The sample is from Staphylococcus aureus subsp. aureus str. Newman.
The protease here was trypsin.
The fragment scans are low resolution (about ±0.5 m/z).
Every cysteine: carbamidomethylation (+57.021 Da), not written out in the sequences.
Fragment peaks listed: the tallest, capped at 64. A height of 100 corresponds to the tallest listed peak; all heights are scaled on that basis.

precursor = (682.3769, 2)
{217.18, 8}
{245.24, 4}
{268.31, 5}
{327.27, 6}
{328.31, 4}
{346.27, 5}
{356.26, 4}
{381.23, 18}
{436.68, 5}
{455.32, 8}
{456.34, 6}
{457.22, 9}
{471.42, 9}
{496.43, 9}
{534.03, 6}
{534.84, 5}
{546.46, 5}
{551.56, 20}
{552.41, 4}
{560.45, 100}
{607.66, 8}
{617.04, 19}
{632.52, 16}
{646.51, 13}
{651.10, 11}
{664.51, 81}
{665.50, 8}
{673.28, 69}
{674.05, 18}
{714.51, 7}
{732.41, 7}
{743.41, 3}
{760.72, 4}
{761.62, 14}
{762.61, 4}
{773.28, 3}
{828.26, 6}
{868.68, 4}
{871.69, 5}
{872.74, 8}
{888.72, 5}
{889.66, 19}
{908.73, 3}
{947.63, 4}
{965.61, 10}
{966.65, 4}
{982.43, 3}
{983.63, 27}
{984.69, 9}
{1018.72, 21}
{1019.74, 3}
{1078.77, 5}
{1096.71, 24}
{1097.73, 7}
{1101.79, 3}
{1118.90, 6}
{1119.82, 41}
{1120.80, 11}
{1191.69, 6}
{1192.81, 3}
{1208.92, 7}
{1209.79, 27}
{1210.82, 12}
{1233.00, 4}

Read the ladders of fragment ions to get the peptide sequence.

In neutral form, the 2+ precursor at m/z 682.3769 has a mass of 1362.739 Da.

y fragments, read from the C-terminus, starting with one water and one proton (19.018):
y(n) 268.31: +249.29 = a gap that this step does not resolve
y(n) 496.43: +228.12 = a gap consistent with D + L/I, or E + V, or M + P, or N + N
y(n) 632.52: +136.09 = a gap that this step does not resolve
y(n) 761.62: +129.10 = E
y(n) 889.66: +128.04 = K/Q
y(n) 1018.72: +129.06 = E
y(n) 1119.82: +101.10 = T
Remainder from the last y ion to MH+: 243.93 = a gap consistent with D + E, or F + P, or L/I + M, or M(+15.99) + P

b series (read from the N-terminus; start 1.007, a proton):
b2 245.24: +244.23 = a gap consistent with D + E, or F + P, or L/I + M, or M(+15.99) + P
b3 346.27: +101.03 = T
b(n) 732.41: +386.14 = a gap that this step does not resolve
b(n) 868.68: +136.27 = a gap that this step does not resolve
b(n) 983.63: +114.95 = D
b(n) 1096.71: +113.08 = L/I
b(n) 1209.79: +113.08 = L/I
Remaining mass between the last b ion and MH+ - H2O: 135.95 = a gap that this step does not resolve

What the steps support is {244.23}TE(K/Q)E{136.27}DLL{135.95}; they leave the rest open. I and L are not distinguished.

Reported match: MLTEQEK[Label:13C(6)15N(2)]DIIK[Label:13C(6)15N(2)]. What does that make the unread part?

- ML: calculated 244.125, observed 244.23
- K[Label:13C(6)15N(2)]: calculated 136.109, observed 136.27
- K[Label:13C(6)15N(2)]: calculated 136.109, observed 135.95
Calculated mass 1362.740 Da; observed 1362.739 Da.

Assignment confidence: 99%
Annotation: a2 at 217.18 | b2 at 245.24 | y2 at 268.31 | b3 at 346.27 | b4-H2O at 457.22 | y4 at 496.43 | y9-H2O++ at 551.56 | y9++ at 560.45 | y10++ at 617.04 | y5 at 632.52 | p-H2O++ at 673.28 | b6-H2O at 714.51 | b6 at 732.41 | y6 at 761.62 | y6 iso1 at 762.61 | b7 at 868.68 | y7-H2O at 871.69 | y7 at 889.66 | b8-H2O at 965.61 | b8 at 983.63 | b8 iso1 at 984.69 | y8 at 1018.72 | y8 iso1 at 1019.74 | b9-H2O at 1078.77 | b9 at 1096.71 | b9 iso1 at 1097.73 | y9-H2O at 1101.79 | y9 at 1119.82 | y9 iso1 at 1120.80 | b10-H2O at 1191.69 | b10 at 1209.79 | b10 iso1 at 1210.82